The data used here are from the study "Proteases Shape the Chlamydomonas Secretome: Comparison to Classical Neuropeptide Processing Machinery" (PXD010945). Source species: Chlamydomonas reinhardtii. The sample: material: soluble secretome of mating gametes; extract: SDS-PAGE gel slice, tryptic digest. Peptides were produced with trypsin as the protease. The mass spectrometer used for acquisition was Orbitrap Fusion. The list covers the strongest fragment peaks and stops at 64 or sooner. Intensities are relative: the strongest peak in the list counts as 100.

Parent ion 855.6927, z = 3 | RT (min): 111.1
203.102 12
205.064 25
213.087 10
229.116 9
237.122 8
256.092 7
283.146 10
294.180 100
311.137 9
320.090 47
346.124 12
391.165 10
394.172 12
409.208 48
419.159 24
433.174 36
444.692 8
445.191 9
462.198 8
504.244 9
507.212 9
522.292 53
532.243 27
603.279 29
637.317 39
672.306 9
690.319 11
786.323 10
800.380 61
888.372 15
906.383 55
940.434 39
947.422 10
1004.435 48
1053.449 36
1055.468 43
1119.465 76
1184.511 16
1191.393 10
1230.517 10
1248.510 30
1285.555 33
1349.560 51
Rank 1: IGM[Oxidation]DVASSEFYTEDGM[Oxidation]YDLDFK (99%)
Chemical formula: C112H161N23O42S2 | Theoretical neutral mass: 2564.0611 Da | Mass error: -1.9 ppm | Bonds covered: 16 of 21 | Observed mass: 2564.056 Da
Assignments: 294.180 = y2; 409.208 = y3; 522.292 = y4; 637.317 = y5; 800.380 = y6; 947.422 = y7; 1004.435 = y8; 1119.465 = y9; 1248.510 = y10; 1349.560 = y11; 433.174 = b4; 532.243 = b5; 603.279 = b6; 690.319 = b7; 906.383 = b9; 1053.449 = b10; 940.434 = y8-CH4SO; 1055.468 = y9-CH4SO; 1184.511 = y10-CH4SO; 1285.555 = y11-CH4SO; 672.306 = b7-H2O; 888.372 = b9-H2O; 504.244 = a5; 205.064 = internal GM[Oxidation]; 229.116 = internal DL; 283.146 = internal FY-CO; 311.137 = internal FY; 320.090 = internal GM[Oxidation]D; 346.124 = internal TED; 419.159 = internal GM[Oxidation]DV; 507.212 = internal YDLD